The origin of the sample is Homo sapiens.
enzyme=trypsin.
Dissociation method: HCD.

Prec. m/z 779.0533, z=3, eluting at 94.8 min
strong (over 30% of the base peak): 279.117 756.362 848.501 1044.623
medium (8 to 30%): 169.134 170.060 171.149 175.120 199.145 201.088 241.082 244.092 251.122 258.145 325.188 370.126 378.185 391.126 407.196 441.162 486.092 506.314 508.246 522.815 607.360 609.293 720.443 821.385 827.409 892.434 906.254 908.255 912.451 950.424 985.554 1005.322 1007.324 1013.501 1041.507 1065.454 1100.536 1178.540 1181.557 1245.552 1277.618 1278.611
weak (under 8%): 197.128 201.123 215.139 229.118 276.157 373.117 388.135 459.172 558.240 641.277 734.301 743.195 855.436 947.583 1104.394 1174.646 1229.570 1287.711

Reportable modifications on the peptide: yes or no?
Reportable modification: yes; oxidation on M9.

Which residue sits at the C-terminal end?
R, that is, arginine.

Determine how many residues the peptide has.
Its length is 20 residues.

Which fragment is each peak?
y1	175.12
y4	506.31
y5	607.36
y6	720.44
y7	848.50
y9	1044.62
y9^2	522.82
y11	1287.71
b3	388.14
b4	459.17
b5	558.24
b2-H2O	241.08
b3-H2O	370.13
b4-H2O	441.16
b6-H2O	641.28
internal-PVQ	325.19
internal-EM[+15.9949]N-H2O	373.12
internal-EM[+15.9949]N	391.13

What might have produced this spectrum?
EEEAVTIEM[+15.9949]NEPVQLTFALR - 99%
Further peaks fit a co-eluting peptide: MFVLDEADEMLSR (2+, m/z 778.36): b2 279.12, b3 378.19, y7 821.39, y8 950.42, y9 1065.45, y10 1178.54